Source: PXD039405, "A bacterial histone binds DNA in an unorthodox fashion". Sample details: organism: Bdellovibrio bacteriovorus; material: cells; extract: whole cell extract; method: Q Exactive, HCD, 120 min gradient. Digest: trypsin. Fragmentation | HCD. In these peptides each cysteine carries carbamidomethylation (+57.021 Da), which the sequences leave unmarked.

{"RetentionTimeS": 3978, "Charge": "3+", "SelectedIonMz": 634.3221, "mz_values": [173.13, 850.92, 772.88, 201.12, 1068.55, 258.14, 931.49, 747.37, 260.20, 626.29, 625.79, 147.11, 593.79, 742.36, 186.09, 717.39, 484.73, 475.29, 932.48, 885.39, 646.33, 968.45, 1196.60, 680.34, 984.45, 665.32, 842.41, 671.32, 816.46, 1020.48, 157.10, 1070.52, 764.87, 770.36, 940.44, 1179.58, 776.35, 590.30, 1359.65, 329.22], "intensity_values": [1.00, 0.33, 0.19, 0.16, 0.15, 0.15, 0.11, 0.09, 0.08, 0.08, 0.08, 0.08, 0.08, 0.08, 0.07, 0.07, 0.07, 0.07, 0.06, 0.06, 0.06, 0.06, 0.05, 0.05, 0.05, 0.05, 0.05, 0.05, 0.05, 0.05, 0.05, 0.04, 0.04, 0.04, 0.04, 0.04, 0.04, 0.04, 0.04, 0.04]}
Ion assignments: 173.13 = a2+, 850.92 = y15++, 772.88 = y13++, 201.12 = b2+, 1068.55 = y9+, 258.14 = b3+, 931.49 = y8+, 260.20 = y2+, 147.11 = y1+, 186.09 = int GQ, 717.39 = y6+, 475.29 = y4+, 1196.60 = y10+, 680.34 = y11++, 842.41 = y15-NH3++, 816.46 = y7+, 157.10 = int GV, 1179.58 = y10-NH3+, 590.30 = y10-NH3++, 1359.65 = y11+
Suggested sequence: SIGVGQYQHDVNQSQLK [0.99]
Mods: none
Elemental formula: C81H129N25O28
Monoisotopic mass: 1899.9439 Da
Precursor error: +0.3 ppm
Backbone bonds with an ion: 12 of 16
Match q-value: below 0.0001
Protein: RNA-binding transcriptional accessory protein (B9G79_13785, A0A1Z3NAR8)
Organism: Bdellovibrio bacteriovorus
Order taken from the database: S1-I2, G5-Q6, N12-Q13, S14-Q15